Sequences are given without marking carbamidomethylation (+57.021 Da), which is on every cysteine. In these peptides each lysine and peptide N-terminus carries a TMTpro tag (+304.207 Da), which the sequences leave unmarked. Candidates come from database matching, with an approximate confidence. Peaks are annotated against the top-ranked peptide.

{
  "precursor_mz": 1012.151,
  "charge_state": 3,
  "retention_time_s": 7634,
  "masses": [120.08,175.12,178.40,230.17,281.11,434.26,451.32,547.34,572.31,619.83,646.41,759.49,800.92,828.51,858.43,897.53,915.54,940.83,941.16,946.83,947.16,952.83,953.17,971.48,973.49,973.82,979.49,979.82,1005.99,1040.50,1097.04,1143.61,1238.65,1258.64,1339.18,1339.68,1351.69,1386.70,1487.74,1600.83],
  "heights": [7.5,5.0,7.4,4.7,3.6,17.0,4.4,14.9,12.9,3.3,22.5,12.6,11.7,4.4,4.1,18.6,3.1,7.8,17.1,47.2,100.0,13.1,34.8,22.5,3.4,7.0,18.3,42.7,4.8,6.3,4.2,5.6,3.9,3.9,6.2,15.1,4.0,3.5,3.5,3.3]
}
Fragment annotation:
y1 +R	175.12
y6	1143.61
y6++	572.31
y7 +D	1258.64
y8 +Q	1386.70
y9 +T	1487.74
y10 +L	1600.83
y10++	800.92
y11++ +D	858.43
y13++ +PE	971.48
b1 +E	434.26
b2 +L	547.34
b3 +V	646.41
b4 +L	759.49
y14-H3PO4++	1005.99
b5-H3PO4	828.51
precursor-H3PO4+++	979.49
imm. F	120.08
precursor-H3PO4+++ iso1	979.82
Peptide: ELVLS[Phospho]S[Phospho]PEDLTQDFEEMKR
Confidence: very high, 99%
PTMs: phosphorylation on S5 and phosphorylation on S6
Calculated monoisotopic mass: 3033.4304 Da
Residues the ladder does not order: P7-E8, F14-K18

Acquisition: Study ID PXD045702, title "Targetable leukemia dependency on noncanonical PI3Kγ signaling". The biological material was derived from Homo sapiens. Sample details: extract: phosphopeptide enrichment (Fe-NTA). Protease for the digest: trypsin. The peptide ions were fragmented by HCD; the mass spectrometer was Orbitrap Fusion Lumos.